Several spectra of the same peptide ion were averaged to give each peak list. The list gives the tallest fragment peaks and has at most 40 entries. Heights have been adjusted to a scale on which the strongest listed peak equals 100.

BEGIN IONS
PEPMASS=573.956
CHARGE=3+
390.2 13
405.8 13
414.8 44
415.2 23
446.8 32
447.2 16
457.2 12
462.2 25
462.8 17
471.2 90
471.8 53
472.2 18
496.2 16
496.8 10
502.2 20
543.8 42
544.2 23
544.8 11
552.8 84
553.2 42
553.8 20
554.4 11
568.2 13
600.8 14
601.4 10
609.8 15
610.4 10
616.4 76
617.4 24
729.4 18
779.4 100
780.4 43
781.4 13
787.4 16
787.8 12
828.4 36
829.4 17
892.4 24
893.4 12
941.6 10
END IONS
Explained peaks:
y6^2: 390.2
b8-H2O^2: 405.8
b8^2: 414.8
y7^2: 446.8
b9^2: 471.2
y8^2: 496.2
y4: 502.2
b10-H2O^2: 543.8
b10^2: 552.8
precursor-H2O^3: 568.2
b11-H2O^2: 600.8
b11^2: 609.8
y5: 616.4
y5 isotope: 617.4
b7: 729.4
y6: 779.4
y6 isotope: 780.4
b14^2: 787.4
b8: 828.4
b8 isotope: 829.4
y7: 892.4
y7 isotope: 893.4
b9: 941.6
Putative IDs:
1. TSRPDTAVIYNPEEK | 90%
Elemental formula: C74H118N20O27 | Matched intensity: 70% | Bond coverage: 6 of 14 | Order not fixed by the main ion series: T1-A7, P12-E14

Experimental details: Species sampled: Danio rerio. The experiment used CID for fragmentation. Fragment tolerance: 0.5 m/z.